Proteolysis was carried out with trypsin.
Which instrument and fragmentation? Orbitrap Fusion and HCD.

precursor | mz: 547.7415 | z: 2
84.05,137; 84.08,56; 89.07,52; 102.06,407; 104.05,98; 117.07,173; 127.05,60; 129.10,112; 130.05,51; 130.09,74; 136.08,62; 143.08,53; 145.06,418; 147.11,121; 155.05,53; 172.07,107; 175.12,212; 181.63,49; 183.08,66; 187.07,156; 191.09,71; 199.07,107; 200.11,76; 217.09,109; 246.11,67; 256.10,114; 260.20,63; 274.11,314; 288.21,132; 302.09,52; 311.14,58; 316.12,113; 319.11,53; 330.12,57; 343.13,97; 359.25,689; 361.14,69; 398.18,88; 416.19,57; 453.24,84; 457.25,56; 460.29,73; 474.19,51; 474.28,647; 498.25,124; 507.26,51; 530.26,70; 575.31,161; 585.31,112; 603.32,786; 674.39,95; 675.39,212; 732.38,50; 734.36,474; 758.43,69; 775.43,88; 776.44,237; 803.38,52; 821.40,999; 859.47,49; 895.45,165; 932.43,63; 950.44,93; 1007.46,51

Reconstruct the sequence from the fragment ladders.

The precursor appears at m/z 547.7415 with charge 2+; its neutral mass is 1093.468 Da.

Start at 19.018 (water plus a proton) and follow the y series from the C-terminus:
y1 175.12: +156.10 = R
y2 288.21: +113.09 = L/I
y3 359.25: +71.04 = A
y4 474.28: +115.03 = a mass that would fit D
y5 603.32: +129.04 = E
y6 734.36: +131.04 = M
y7 821.40: +87.04 = S
y8 950.44: +129.04 = E
y9 1007.46: +57.02 = G
Gap from the last y ion to MH+: 87.02 = S

The b-ion series, read from the N-terminus, with a start of 1.007 (one proton):
b2 145.06: +144.05 = a gap that could be G + S
b3 274.11: +129.05 = E
b4 361.14: +87.03 = S

So far the sequence reads SGESME<115.03>ALR, with masses in place of the unread parts. Mass does not tell L from I, so L stands for either.

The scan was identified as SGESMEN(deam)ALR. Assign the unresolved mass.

N(deam) weighs 115.027, for the gap of 115.03.
Calculated mass 1093.471 Da; observed 1093.468 Da.

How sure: firm, 99%
Assignments: {"imm E-H2O": 84.05, "imm E": 102.06, "imm M": 104.05, "a2+": 117.07, "b2-H2O+": 127.05, "b2+": 145.06, "y1+": 175.12, "internal-GE": 187.07, "internal-ES-H2O": 199.07, "internal-ES": 217.09, "a3+": 246.11, "b3-H2O+": 256.10, "b3+": 274.11, "y2+": 288.21, "internal-EN(deam)A": 316.12, "b4-H2O+": 343.13, "y3+": 359.25, "b4+": 361.14, "y4-NH3+": 457.25, "y4+": 474.28, "y5-H2O+": 585.31, "y5+": 603.32, "y6+": 734.36, "y7-H2O+": 803.38, "y7+": 821.40, "y8-H2O+": 932.43, "y8+": 950.44, "y9+": 1007.46}